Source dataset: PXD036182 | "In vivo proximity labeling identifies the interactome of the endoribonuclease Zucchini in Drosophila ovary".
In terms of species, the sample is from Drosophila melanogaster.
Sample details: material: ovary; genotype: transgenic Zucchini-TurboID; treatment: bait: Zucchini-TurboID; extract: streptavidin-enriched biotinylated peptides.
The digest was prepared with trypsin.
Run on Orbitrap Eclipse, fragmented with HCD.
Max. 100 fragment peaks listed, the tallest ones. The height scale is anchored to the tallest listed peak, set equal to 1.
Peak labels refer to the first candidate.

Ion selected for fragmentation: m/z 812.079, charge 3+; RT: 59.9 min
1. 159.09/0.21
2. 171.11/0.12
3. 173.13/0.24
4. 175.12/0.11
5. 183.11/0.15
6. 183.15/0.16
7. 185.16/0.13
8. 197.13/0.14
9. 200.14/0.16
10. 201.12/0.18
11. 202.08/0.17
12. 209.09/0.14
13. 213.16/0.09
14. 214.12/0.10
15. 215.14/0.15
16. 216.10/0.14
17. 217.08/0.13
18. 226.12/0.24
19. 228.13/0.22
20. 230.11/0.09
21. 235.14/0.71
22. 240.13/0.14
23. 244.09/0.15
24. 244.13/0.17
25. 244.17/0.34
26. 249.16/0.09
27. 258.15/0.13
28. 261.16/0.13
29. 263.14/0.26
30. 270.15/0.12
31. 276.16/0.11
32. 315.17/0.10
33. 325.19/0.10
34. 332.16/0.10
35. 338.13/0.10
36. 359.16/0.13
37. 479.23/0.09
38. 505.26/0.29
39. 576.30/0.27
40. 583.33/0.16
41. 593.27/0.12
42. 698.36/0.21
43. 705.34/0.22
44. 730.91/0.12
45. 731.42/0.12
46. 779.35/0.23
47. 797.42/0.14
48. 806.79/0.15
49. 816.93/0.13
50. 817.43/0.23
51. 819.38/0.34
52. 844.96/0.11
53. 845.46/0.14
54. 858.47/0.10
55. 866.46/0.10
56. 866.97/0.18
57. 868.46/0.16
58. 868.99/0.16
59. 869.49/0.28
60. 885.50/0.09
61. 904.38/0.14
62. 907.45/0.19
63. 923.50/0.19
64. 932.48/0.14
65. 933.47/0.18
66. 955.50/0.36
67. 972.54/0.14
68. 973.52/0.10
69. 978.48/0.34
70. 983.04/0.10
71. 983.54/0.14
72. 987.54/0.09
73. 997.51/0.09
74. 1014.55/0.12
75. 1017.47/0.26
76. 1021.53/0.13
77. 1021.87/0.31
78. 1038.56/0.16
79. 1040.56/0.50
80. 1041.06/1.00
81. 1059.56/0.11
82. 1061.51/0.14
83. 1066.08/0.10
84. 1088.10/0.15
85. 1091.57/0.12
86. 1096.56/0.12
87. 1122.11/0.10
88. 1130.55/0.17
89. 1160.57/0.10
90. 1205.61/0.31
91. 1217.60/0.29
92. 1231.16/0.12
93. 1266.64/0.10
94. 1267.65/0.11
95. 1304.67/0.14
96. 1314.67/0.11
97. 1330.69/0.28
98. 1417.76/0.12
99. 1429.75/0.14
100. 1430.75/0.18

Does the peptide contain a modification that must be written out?
Yes - carbamidomethylation on C5.

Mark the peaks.
978.48 is y8; 1205.61 is y10; 1017.47 is b9; 226.12 is b2-H2O; 779.35 is y6; 159.09 is imm W; 907.45 is y7; 244.13 is b2; 1130.55 is b10; 845.46 is y15 2+ M+1; 904.38 is b8; 1304.67 is y11; 261.16 is y2; 359.16 is b3; 1091.57 is y9; 593.27 is y5; 1417.76 is y12; 844.96 is y15 2+; 885.50 is y16-H2O 2+; 479.23 is y4

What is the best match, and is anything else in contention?
1) DKDQC[Carbamidomethyl]VASILVNIAKWNSMNK	99%

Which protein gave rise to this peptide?
AT19154p (Scox, Q9VMX4), residues 226 to 246.